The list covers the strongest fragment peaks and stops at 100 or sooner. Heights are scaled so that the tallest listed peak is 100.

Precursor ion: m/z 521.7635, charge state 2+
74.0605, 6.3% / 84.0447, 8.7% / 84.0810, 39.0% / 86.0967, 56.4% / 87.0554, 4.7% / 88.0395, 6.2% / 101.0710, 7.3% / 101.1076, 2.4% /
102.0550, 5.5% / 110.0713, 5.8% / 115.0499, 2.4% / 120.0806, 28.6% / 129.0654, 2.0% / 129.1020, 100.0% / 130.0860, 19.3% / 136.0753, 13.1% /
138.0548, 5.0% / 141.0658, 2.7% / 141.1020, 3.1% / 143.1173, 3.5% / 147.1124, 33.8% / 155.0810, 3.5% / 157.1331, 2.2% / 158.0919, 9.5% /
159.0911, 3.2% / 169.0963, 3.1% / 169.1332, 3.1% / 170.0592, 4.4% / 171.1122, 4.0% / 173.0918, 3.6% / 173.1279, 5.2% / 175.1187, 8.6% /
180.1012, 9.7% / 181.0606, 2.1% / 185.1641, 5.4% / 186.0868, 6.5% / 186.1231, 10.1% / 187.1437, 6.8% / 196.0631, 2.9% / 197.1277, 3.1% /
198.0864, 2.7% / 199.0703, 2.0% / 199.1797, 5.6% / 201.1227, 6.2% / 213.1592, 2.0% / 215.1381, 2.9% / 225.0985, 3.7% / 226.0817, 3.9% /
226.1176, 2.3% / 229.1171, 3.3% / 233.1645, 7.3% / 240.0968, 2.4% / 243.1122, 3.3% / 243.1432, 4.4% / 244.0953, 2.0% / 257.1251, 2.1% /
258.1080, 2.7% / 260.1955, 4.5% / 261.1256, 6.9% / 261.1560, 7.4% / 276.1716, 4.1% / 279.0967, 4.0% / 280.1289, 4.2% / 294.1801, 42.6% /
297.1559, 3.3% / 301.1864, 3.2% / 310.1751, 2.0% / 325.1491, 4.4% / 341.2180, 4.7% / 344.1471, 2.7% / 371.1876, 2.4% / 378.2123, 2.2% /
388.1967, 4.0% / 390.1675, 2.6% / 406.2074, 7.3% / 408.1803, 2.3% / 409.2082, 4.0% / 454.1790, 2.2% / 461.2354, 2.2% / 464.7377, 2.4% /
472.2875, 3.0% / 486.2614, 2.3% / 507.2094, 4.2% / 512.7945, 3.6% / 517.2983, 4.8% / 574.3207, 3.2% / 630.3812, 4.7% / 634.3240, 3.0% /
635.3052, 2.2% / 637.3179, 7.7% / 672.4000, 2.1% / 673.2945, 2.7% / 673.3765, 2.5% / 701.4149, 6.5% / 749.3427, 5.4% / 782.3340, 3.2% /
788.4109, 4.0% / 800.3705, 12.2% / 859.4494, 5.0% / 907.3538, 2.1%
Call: GGKYDLDFK
Match confidence: 0.99
Competing matches: none in contention
Mods: none
Bond coverage: 7 of 8
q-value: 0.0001
Protein match: phosphopyruvate hydratase (eno1a, Q6IQP5)
Residues: 254-262
Taxon: Danio rerio
Neutral mass: 1041.512 Da
Peak assignments: 147.1124: y1, 294.1801: y2, 409.2082: y3, 637.3179: y5, 800.3705: y6, 464.7377: y7^2, 115.0499: b2, 243.1432: b3, 406.2074: b4, 261.1256: b5^2, 634.3240: b6, 749.3427: b7, 129.1020: y1-18, 130.0860: y1-17, 276.1716: y2-18, 226.1176: b3-17, 388.1967: b4-18, 87.0554: a2, 378.2123: a4, 344.1471: DLD internal, 507.2094: YDLD internal, 84.0810: immonium K-17, 86.0967: immonium L/I, 88.0395: immonium D, 101.1076: immonium K, 120.0806: immonium F, 136.0753: immonium Y

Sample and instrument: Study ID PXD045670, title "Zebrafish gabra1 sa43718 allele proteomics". Organism: Danio rerio. Sample conditions: material: whole brain homogenate. Cleaved with trypsin. Recorded on Q Exactive.